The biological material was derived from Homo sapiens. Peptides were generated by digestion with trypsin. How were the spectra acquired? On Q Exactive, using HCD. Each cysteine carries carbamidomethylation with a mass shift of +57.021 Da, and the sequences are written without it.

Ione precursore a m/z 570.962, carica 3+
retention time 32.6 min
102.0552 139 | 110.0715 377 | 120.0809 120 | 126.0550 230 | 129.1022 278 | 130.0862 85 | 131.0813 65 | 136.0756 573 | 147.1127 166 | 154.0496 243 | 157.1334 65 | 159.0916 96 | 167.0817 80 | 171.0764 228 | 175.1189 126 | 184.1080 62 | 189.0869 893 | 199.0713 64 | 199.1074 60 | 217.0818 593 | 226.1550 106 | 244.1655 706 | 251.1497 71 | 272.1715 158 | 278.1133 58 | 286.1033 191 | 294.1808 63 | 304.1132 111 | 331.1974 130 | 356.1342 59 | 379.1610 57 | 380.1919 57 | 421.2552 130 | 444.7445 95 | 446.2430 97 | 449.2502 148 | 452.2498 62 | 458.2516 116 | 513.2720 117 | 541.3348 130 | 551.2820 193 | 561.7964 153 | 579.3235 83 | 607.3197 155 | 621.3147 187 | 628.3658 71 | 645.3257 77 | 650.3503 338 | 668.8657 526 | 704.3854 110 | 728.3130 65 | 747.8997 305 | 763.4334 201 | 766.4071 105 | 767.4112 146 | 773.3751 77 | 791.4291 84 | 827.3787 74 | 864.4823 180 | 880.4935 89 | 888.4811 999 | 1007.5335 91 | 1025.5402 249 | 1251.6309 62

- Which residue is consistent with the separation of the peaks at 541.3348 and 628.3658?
  The difference is 87.0310, which corresponds to serine (S), residue mass 87.0320.

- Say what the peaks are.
  y1+ at 147.1127; y2+ at 244.1655; y3+ at 331.1974; y5+ at 541.3348; y6+ at 628.3658; y7+ at 791.4291; y8+ at 888.4811; y8++ at 444.7445; y9+ at 1025.5402; y9++ at 513.2720; y12++ at 668.8657; y13++ at 704.3854; y14++ at 747.8997; b2+ at 217.0818; b3+ at 304.1132; y1-H2O+ at 129.1022; y1-NH3+ at 130.0862; y2-H2O+ at 226.1550; y9-H2O+ at 1007.5335; b2-H2O+ at 199.0713; b3-H2O+ at 286.1033; a2+ at 189.0869; internal-PT at 199.1074; internal-LH at 251.1497; internal-PTLH at 449.2502; internal-PYSPLS at 645.3257; E immonium at 102.0552; H immonium at 110.0715; Y immonium at 136.0756

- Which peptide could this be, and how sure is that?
  SESAPTLHPYSPLSPK 99%

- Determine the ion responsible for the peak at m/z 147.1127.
  m/z 147.1127, ion y1+, the last residue (K), charge 1+.